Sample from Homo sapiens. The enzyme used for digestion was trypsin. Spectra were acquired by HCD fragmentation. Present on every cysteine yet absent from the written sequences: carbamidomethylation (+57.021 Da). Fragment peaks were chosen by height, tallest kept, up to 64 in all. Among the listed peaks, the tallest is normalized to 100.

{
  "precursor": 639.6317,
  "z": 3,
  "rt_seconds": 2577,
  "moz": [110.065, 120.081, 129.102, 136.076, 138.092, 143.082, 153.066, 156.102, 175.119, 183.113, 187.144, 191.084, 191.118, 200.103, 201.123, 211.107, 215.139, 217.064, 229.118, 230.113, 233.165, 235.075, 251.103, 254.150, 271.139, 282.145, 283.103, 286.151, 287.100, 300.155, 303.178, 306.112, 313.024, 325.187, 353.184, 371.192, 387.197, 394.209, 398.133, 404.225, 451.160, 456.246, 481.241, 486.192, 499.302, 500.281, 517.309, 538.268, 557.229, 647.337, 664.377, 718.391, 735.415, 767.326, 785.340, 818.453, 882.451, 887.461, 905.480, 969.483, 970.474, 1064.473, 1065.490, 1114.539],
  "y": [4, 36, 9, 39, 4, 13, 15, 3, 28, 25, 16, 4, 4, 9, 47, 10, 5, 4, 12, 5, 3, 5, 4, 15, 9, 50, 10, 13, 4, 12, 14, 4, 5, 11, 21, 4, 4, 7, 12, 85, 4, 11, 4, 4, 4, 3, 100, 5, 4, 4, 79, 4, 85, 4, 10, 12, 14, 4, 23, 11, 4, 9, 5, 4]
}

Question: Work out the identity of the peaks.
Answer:
* 175.119 = y1
* 303.178 = y2
* 404.225 = y3
* 517.309 = y4
* 664.377 = y5
* 735.415 = y6
* 882.451 = y7
* 969.483 = y8
* 229.118 = b2
* 300.155 = b3
* 371.192 = b4
* 785.340 = b8
* 286.151 = y2-NH3
* 387.197 = y3-NH3
* 499.302 = y4-H2O
* 500.281 = y4-NH3
* 718.391 = y6-NH3
* 818.453 = y7-CH4SO
* 905.480 = y8-CH4SO
* 1114.539 = y9-H2O
* 211.107 = b2-H2O
* 282.145 = b3-H2O
* 353.184 = b4-H2O
* 481.241 = b5-H2O
* 767.326 = b8-H2O
* 201.123 = a2
* 143.082 = int(AA)
* 187.144 = int(LT-CO)
* 200.103 = int(AQ)
* 215.139 = int(LT)
* 217.064 = int(SM(ox)-H2O)
* 230.113 = int(TQ)
* 235.075 = int(SM(ox))
* 251.103 = int(YS)
* 271.139 = int(AAQ)
* 287.100 = int(GND)
* 306.112 = int(SM(ox)A)
* 120.081 = immonium F
* 136.076 = immonium Y

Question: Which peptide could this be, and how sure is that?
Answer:
* EVAAQGNDYSM(ox)AFLTQR - 99%

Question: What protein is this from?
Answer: E1A-binding protein p400 (EP400, Q96L91), residues 2042 to 2058.

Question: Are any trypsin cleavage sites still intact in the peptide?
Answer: No, none.